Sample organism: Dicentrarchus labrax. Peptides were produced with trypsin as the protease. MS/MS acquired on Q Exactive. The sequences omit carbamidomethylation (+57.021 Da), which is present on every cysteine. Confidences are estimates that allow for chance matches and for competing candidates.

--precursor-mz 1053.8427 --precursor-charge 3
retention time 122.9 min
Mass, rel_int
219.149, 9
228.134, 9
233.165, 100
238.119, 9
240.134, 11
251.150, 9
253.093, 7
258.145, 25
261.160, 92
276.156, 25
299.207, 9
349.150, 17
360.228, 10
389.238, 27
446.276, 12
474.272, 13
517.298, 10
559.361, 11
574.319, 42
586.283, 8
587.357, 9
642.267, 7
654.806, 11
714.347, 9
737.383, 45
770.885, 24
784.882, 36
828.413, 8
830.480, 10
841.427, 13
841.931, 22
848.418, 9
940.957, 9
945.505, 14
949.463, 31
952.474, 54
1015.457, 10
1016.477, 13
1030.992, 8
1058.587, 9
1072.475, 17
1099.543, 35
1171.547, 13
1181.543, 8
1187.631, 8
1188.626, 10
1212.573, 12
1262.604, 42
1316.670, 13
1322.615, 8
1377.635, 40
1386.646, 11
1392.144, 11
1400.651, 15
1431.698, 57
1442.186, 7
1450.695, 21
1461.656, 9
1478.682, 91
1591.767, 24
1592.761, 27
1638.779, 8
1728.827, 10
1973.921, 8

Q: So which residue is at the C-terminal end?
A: Lysine, written K.

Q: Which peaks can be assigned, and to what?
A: a2 (233.165), b2 (261.160), y12 (1478.682), b13 (1431.698), y8 (952.474), y6 (737.383), y10 (1262.604), y5 (574.319), y11 (1377.635), b14^2 (784.882), y9 (1099.543), b17^2 (949.463), y13 isotope (1592.761), y3 (389.238), y2 (276.156), y2-H2O (258.145), y13 (1591.767), b15^2 isotope (841.931), int. QYG (349.150), y24^2 (1400.651), b9 (945.505), b12 (1316.670), b5 (474.272), b15^2 (841.427), a5 (446.276), y24-NH3^2 (1392.144), a6 (559.361), b11 isotope (1188.626), b8 (830.480), b3 (360.228), y14 (1728.827), y4 (517.298), y7-NH3 (848.418), b6 (587.357), int. GLK (299.207), y12-NH3 (1461.656), int. HL (251.150), int. GGL (228.134), b10 (1058.587), b17-NH3^2 (940.957), b11 (1187.631), b18^2 (1030.992), int. DH (253.093)

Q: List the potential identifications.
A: IFVGGLKDDIEEDHLTDYFSQYGQIEK
Reliability: 0.99

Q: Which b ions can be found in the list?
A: b2, b3, b5, b6, b8, b9, b10, b11, b12, b13, b14, b15, b17 and b18.

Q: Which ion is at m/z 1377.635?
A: m/z 1377.635 represents y11, namely the last 11 residues (DYFSQYGQIEK), charge 1+.

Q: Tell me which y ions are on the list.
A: y2, y3, y4, y5, y6, y8, y9, y10, y11, y12, y13, y14 and y24.

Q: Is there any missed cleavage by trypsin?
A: Yes: after K7 (1 in all).